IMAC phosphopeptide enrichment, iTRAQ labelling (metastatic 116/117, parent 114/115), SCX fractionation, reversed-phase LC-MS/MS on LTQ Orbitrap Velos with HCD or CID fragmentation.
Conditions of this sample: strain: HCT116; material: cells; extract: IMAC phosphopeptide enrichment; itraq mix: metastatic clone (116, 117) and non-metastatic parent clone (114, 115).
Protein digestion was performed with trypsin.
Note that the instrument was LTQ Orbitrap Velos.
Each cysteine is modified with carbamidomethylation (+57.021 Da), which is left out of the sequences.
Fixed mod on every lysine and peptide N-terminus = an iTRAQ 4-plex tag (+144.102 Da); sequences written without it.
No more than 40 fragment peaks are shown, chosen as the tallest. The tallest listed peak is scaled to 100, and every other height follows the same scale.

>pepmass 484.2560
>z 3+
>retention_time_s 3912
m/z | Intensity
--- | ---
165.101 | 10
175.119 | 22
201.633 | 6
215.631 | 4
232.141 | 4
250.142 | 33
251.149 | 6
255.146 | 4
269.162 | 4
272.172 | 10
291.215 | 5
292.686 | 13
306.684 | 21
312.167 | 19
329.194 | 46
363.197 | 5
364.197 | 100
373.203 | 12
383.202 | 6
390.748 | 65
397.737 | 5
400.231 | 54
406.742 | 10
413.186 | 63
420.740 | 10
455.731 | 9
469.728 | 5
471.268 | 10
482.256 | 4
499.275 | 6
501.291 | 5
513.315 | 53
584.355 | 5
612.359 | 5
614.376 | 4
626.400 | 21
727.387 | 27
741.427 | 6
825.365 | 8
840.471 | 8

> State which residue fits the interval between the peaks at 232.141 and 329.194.
The match is proline (P): gap 97.053, residue mass 97.053.

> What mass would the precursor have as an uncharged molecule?
A neutral mass of 1449.746 Da follows from (m/z − 1.00728) × 3.

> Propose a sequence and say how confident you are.
#1 RES[+79.9663]LDILAPGR [99%]

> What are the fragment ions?
- y3++, 165.10
- y1, 175.12
- b2++, 215.63
- y2, 232.14
- b3-H3PO4++, 250.14
- b4-H3PO4++, 306.68
- y3-NH3, 312.17
- y3, 329.19
- b5-H3PO4++, 364.20
- y4-NH3, 383.20
- y4, 400.23
- b5++, 413.19
- b6-H3PO4++, 420.74
- b6++, 469.73
- b3-H3PO4, 499.28
- y5, 513.32
- b4-H3PO4, 612.36
- y6, 626.40
- b5-H3PO4, 727.39
- y7, 741.43
- b5, 825.37
- b6-H3PO4, 840.47

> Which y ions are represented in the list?
y1, y2, y3, y4, y5, y6 and y7.

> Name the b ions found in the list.
b2, b5 and b6.